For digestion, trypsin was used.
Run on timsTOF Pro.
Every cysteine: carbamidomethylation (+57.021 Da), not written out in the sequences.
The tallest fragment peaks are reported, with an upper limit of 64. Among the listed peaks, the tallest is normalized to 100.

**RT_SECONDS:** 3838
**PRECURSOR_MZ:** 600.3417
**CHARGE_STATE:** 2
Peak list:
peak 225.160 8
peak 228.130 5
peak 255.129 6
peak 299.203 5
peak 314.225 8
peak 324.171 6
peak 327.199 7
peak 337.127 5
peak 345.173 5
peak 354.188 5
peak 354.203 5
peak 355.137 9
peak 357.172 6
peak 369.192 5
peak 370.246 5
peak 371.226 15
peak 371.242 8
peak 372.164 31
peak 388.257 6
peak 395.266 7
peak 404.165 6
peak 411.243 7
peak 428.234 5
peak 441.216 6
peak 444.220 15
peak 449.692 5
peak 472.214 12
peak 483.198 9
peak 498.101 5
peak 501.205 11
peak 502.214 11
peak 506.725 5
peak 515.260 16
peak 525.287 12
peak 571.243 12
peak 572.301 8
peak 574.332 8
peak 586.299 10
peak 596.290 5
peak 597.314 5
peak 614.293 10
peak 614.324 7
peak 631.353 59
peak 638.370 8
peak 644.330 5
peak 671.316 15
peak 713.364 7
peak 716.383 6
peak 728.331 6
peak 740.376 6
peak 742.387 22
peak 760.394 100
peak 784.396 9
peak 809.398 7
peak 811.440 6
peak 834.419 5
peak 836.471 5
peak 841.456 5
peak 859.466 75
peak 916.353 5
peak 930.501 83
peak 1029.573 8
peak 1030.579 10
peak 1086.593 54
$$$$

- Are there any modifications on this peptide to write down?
  Negative.

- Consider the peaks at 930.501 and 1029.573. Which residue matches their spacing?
  Gap of 99.072 observed, consistent with residue mass 99.068 for valine (V).

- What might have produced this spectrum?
  1. IGVAVEGWQIK: confident

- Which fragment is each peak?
  760.394 → y(6)
930.501 → y(8)
859.466 → y(7)
631.353 → y(5)
1086.593 → y(10)
372.164 → int GWQ
742.387 → y(6)-H2O
371.226 → y(3)-NH3
501.205 → int EGWQ
1030.579 → y(9) isotope
574.332 → y(4)
1029.573 → y(9)
614.324 → y(5)-NH3
327.199 → int GVAV
388.257 → y(3)
370.246 → y(3)-H2O
841.456 → y(7)-H2O

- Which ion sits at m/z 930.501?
  m/z 930.501 represents y(8), namely the last 8 residues (AVEGWQIK), charge 1+.

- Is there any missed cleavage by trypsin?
  No site was missed.